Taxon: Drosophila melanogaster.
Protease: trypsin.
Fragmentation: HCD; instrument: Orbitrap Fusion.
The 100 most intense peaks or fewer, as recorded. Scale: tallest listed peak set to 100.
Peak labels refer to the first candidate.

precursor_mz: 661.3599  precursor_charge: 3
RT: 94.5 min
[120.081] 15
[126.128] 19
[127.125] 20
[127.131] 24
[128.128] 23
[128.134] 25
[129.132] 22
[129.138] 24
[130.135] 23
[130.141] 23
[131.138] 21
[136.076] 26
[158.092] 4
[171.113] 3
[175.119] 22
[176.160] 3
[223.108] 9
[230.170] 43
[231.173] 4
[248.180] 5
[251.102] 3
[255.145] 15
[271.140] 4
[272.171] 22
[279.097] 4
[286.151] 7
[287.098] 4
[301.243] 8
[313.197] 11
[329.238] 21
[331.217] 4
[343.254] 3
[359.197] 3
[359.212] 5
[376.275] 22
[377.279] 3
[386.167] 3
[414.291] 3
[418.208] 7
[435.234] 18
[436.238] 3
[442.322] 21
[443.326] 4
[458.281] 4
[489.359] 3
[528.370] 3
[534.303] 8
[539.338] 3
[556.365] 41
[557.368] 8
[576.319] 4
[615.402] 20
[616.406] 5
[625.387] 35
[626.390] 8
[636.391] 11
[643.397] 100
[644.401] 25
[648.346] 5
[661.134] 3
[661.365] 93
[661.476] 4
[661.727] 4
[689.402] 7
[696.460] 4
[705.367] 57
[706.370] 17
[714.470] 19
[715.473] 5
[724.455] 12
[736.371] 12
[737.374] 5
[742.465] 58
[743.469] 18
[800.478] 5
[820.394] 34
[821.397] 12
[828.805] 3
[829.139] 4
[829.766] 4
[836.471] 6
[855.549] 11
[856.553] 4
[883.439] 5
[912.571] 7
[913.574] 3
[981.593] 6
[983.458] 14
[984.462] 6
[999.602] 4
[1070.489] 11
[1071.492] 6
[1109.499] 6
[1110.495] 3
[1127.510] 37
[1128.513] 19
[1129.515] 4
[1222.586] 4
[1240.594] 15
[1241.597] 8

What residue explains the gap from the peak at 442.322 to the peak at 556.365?
Between the peaks lies a gap of 114.043, matching asparagine (N), for which the residue mass is 114.043.

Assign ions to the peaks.
175.119 = y1+ | 272.171 = y2+ | 435.234 = y3+ | 534.303 = y4+ | 648.346 = y5+ | 705.367 = y6+ | 820.394 = y7+ | 983.458 = y8+ | 1070.489 = y9+ | 1127.510 = y10+ | 1240.594 = y11+ | 329.238 = b1+ | 442.322 = b2+ | 556.365 = b3+ | 643.397 = b4+ | 742.465 = b5+ | 855.549 = b6+ | 912.571 = b7+ | 999.602 = b8+ | 158.092 = y1-NH3+ | 255.145 = y2-NH3+ | 418.208 = y3-NH3+ | 1109.499 = y10-H2O+ | 1222.586 = y11-H2O+ | 539.338 = b3-NH3+ | 625.387 = b4-H2O+ | 724.455 = b5-H2O+ | 981.593 = b8-H2O+ | 301.243 = a1+ | 528.370 = a3+ | 615.402 = a4+ | 714.470 = a5+ | 171.113 = internal LG | 223.108 = internal SY-CO | 251.102 = internal SY | 271.140 = internal GNV | 279.097 = internal YD | 287.098 = internal DGN | 386.167 = internal DGNV | 136.076 = imm Y | 230.170 = whole tag | 126.128 = reporter ion | 127.125 = reporter ion | 127.131 = reporter ion | 128.128 = reporter ion | 128.134 = reporter ion | 129.132 = reporter ion | 129.138 = reporter ion | 130.135 = reporter ion | 130.141 = reporter ion | 131.138 = reporter ion | 231.173 = whole tag M+1 | 436.238 = y3+ M+1 | 443.326 = b2+ M+1 | 557.368 = b3+ M+1 | 616.406 = a4+ M+1 | 626.390 = b4-H2O+ M+1 | 644.401 = b4+ M+1 | 706.370 = y6+ M+1 | 715.473 = a5+ M+1 | 743.469 = b5+ M+1 | 821.397 = y7+ M+1 | 856.553 = b6+ M+1 | 913.574 = b7+ M+1 | 984.462 = y8+ M+1 | 1071.492 = y9+ M+1 | 1110.495 = y10-H2O+ M+1 | 1128.513 = y10+ M+1 | 1129.515 = y10+ M+2 | 1241.597 = y11+ M+1

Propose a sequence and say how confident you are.
* (tmt)-VLNSVLGSYDGNVYPR: 0.90

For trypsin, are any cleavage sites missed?
No missed cleavages.